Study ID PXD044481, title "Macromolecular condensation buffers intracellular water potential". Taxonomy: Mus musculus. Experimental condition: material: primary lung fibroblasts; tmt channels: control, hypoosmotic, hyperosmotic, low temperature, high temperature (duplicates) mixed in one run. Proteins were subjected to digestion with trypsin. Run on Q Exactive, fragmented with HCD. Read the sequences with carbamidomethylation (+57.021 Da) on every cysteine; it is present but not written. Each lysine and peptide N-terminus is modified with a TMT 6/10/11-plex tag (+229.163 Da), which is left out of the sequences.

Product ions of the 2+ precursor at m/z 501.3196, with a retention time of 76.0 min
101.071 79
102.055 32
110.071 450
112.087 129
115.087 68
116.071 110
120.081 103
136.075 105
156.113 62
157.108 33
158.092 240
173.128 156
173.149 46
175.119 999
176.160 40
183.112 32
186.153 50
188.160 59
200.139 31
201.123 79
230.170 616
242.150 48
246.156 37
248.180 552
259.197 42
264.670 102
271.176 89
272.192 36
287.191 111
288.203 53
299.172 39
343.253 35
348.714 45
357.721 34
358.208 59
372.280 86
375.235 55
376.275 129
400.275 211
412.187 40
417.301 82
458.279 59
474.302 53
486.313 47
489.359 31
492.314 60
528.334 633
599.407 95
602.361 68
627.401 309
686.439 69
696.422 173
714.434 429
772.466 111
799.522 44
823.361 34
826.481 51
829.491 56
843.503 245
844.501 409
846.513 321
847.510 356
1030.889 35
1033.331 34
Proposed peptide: GLQVSIR
Posterior probability: 99%
Mods: only the fixed ones
Molecular formula: C41[13C]4H81N12[15N]O12
Share of listed intensity explained: 55%
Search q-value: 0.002
Measured neutral mass: 1000.625 Da
Residues the ladder does not order: none
Peak identities:
| m/z | ion |
|---|---|
| 175.119 | y1 |
| 528.334 | b3 |
| 230.170 | whole tag |
| 714.434 | b5 |
| 627.401 | b4 |
| 158.092 | y1-NH3 |
| 400.275 | b2 |
| 696.422 | b5-H2O |
| 173.128 | int. SI-CO |
| 112.087 | immonium R-NH3 |
| 287.191 | b1 |
| 599.407 | a4 |
| 271.176 | y2-NH3 |
| 372.280 | a2 |
| 101.071 | immonium Q |
| 201.123 | int. SI |
| 686.439 | a5 |
| 602.361 | y5 |
| 492.314 | precursor-H2O^2 |
| 358.208 | y3-NH3 |
| 375.235 | y3 |
| 474.302 | y4 |
| 288.203 | y2 |
| 242.150 | int. LQ |
| 259.197 | a1 |
| 157.108 | y1-H2O |
| 183.112 | int. SI-H2O |